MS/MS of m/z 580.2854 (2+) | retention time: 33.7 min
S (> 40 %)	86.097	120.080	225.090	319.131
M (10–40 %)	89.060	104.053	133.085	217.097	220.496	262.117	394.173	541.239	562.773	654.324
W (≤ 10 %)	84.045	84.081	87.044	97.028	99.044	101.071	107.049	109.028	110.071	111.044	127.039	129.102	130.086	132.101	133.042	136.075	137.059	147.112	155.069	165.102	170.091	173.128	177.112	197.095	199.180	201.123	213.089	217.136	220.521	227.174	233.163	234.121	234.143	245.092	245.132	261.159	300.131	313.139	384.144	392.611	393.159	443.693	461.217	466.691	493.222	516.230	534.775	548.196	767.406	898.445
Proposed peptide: FNMILFC[Carbamidomethyl]SK
Probability: 99%
Competing matches: none
Molecular formula: C53H82N12O13S2; Monoisotopic mass: 1158.5566 Da; Error: -0.3 ppm; Bonds covered: 7 of 8; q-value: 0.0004; Observed mass: 1158.556 Da
Peak annotations:
84.081  immonium K-NH3
86.097  immonium L/I
104.053  immonium M
120.080  immonium F
129.102  y(1)-H2O
130.086  y(1)-NH3
133.042  immonium C(cam)
147.112  y(1)
234.121  a(2)
234.143  y(2)
245.092  b(2)-NH3
262.117  b(2)
393.159  b(3)
394.173  y(3)
541.239  y(4)
654.324  y(5)
767.406  y(6)
898.445  y(7)

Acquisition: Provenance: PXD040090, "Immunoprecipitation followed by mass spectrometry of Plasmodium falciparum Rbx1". The sample material stems from Plasmodium falciparum 3D7. Interaction partners of the Plasmodium falciparum RING-box protein Rbx1 were identified by Myc-Trap immunoprecipitation from parasites episomally expressing myc-tagged PfRbx1. Wild type D10 parasites processed the same way served as the control, with three experiments each. Experimental condition: treatment: Myc-Trap immunoprecipitation; extract: anti-Myc immunoprecipitate eluate. Peptides were produced with trypsin as the protease. MS2 spectra: HCD, acquired on Q Exactive HF.